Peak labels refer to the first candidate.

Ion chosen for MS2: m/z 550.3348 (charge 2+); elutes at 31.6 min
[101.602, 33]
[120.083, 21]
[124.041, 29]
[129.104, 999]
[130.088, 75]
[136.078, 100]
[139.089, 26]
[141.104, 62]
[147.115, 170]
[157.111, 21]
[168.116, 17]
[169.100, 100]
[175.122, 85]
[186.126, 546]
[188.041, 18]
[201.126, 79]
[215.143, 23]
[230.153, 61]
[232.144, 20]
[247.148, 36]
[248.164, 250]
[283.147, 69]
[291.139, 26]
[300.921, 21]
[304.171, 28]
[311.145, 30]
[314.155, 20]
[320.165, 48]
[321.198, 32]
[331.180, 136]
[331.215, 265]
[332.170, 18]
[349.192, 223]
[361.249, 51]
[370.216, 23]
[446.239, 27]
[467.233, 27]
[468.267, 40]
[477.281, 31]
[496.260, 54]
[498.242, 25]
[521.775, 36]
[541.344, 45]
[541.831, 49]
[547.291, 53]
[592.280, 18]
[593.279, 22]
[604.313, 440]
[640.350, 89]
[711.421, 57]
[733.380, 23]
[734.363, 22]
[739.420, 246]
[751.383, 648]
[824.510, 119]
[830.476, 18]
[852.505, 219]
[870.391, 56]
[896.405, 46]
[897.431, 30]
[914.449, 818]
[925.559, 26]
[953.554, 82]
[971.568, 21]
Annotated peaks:
129.104  y1-H2O
130.088  y1-NH3
147.115  y1
230.153  y2-H2O
248.164  y2
361.249  y3
370.216  b7++
477.281  b9++
640.350  b6
711.421  a7
739.420  b7
824.510  a8
830.476  y8
852.505  b8
925.559  a9
953.554  b9
Candidate: RLPESGVITK (high, 99%)
Backbone bonds with an ion: 5 of 9
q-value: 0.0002
Taxon: Carnobacterium maltaromaticum

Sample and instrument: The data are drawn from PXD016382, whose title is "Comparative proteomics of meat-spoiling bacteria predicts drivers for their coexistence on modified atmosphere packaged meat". Sample details: material: bacterial cells; medium: meat simulation medium; time: exponential growth phase. The protease here was trypsin. Setup: Q Exactive HF-X, HCD.